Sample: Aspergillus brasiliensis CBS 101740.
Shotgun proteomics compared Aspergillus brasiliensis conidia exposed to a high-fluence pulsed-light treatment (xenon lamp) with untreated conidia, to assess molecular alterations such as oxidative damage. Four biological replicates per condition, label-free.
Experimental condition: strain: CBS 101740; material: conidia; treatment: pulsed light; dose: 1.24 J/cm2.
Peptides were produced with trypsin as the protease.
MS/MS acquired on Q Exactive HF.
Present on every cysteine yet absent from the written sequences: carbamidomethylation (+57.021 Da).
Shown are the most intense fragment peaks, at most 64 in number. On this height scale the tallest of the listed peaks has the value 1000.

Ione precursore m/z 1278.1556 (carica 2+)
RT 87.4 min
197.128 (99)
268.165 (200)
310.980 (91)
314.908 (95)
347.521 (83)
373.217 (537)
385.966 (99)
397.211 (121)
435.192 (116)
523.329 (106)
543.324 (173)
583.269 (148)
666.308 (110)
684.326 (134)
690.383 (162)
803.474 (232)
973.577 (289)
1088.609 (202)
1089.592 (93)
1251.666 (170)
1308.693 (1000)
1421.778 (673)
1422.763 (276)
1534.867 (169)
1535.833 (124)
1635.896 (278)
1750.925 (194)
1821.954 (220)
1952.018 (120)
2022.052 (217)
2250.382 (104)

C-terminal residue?
Arginine, R.

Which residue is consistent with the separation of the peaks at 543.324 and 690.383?
The residue mass of phenylalanine (F) is 147.068, which matches the gap of 147.059.

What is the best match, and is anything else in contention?
SSYPVAEADTLLGYDAVLFGIPTR
Probability: 99%

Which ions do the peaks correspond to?
197.128 (int. PV), 268.165 (int. PVA), 373.217 (y3), 435.192 (b4), 543.324 (y5), 583.269 (int. PVAEAD), 690.383 (y6), 803.474 (y7), 973.577 (y9), 1088.609 (y10), 1251.666 (y11), 1308.693 (y12), 1421.778 (y13), 1534.867 (y14), 1635.896 (y15), 1750.925 (y16), 1821.954 (y17), 2022.052 (y19)

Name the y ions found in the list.
y3, y5, y6, y7, y9, y10, y11, y12, y13, y14, y15, y16, y17 and y19.

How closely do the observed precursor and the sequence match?
The calculated m/z comes out at 1278.1550, for an error of +0.4 ppm.

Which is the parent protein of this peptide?
Flavodoxin-like domain-containing protein (ASPBRDRAFT_40184, A0A1L9UTN1), residues 57 to 80.